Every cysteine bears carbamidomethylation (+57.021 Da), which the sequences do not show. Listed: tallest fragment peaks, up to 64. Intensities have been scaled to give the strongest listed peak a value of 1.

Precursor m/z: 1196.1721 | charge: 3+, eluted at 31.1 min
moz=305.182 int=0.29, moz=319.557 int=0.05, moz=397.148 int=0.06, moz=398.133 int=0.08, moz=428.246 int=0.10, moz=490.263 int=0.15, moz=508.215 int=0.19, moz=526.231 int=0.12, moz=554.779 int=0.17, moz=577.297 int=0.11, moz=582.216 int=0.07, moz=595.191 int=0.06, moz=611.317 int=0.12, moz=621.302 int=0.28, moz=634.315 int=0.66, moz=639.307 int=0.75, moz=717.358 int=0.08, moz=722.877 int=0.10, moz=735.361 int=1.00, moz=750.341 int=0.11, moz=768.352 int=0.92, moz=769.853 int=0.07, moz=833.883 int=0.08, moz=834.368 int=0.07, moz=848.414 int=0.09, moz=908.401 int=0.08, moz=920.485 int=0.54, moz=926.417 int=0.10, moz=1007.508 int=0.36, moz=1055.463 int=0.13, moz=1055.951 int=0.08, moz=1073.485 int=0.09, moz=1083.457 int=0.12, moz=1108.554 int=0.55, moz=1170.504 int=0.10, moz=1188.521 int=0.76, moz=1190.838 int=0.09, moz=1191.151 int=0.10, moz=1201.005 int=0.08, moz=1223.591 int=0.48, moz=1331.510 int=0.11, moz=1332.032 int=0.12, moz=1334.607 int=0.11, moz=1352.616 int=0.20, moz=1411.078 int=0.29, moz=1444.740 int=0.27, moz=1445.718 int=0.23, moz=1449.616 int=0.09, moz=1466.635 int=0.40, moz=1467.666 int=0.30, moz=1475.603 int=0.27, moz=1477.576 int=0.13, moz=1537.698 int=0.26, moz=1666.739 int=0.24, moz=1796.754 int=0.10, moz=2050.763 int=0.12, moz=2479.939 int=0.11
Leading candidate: [Gln->pyro-Glu]-QGGNGKIEGTFDCESNNEEANEDTSGKTGSGQGTK
ID confidence: fairly high, 90%
PTMs: cyclisation to pyroglutamate on the N-terminus
Monoisotopic mass: 3585.5034 Da
Mass error: -2.5 ppm
Explained intensity: 50%
Source protein: Uncharacterized protein (SMACR_05542, A0A8S9A1P9)
Organism: Sordaria macrospora
Measured neutral mass: 3585.494 Da
Stretches of unproven order: Q1-G5, K6-E14, S15-E18, A20-N21, G26-K27, G31-Q32, G33-K35
Fragment annotation: y3 (305.182) | y5 (490.263) | y6 (577.297) | y7 (634.315) | y8 (735.361) | y10 (920.485) | y11 (1007.508) | y12 (1108.554) | y12(2+) (554.779) | y13 (1223.591) | y14 (1352.616) | y16 (1537.698) | y17 (1666.739) | y17(2+) (833.883) | y21(2+) (1055.951) | b5 (397.148) | y8-18 (717.358) | y14-18 (1334.607) | b6-17 (508.215) | b7-17 (621.302) | b8-17 (750.341) | b10-17 (908.401) | b11-17 (1055.463) | b12-17 (1170.504) | internal-GKIE (428.246)

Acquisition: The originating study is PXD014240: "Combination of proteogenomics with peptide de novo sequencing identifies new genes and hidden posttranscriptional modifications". Organism: Sordaria macrospora. Sample conditions: strain: R19027 (wild type); genotype: wild type; genome: PRJNA391581; material: mycelium; time: 7 days; medium: BMM liquid medium; method: trypsin digestion, pH 8. Enzyme: trypsin.